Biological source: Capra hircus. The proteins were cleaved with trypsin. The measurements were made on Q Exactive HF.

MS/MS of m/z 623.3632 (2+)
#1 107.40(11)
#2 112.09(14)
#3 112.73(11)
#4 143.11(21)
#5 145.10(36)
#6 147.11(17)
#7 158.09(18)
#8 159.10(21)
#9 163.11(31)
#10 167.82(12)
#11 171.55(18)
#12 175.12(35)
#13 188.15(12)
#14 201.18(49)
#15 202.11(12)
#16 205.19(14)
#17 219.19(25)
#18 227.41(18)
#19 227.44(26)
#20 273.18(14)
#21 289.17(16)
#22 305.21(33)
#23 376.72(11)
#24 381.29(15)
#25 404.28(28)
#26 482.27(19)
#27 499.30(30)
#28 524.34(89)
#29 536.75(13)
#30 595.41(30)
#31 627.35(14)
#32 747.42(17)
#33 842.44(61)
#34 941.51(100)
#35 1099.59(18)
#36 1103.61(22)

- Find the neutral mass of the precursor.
  (m/z − 1.00728) × 2 = 1244.712 Da.

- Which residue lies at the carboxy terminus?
  Arginine, R.

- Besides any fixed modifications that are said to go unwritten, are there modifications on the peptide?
  Yes, it is modified: an iTRAQ 8-plex tag on the N-terminus.

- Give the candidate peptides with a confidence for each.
  (itraq8)-VTNQPIGGR
Confidence: 99%

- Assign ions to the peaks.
  842.44,y8+
175.12,y1+
305.21,whole tag
404.28,b1+
482.27,y5-NH3+
158.09,y1-NH3+
747.42,b4+
112.09,immonium R-NH3
627.35,y6+

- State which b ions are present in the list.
  b1 and b4.